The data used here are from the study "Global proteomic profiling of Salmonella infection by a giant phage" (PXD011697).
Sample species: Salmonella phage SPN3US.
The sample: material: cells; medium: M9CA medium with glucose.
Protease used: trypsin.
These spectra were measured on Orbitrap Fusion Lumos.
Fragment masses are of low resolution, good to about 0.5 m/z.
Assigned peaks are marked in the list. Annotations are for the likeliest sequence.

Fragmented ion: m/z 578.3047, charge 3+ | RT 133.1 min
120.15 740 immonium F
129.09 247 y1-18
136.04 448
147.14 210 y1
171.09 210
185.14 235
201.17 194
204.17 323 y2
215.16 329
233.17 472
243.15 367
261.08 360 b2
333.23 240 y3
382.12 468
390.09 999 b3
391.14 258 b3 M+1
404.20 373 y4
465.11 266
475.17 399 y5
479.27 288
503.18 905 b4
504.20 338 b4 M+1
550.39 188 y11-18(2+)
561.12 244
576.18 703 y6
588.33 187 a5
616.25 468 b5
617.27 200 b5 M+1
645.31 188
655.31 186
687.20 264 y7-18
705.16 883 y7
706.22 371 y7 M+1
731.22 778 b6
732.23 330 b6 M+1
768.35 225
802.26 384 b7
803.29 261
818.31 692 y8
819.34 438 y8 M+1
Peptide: (+26.02)-SFELIDAILETAAEGK
Conf.: fairly confident, 90%
Modifications: an acetaldehyde adduct on the N-terminus
Theoretical neutral mass: 1731.8931 Da
Matched intensity: 72%
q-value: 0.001
Protein match: Uncharacterized protein (SPN3US_0032, G5DEC5)
Species: Salmonella phage
Observed mass: 1731.892 Da
Residues the ladder does not order: S1-F2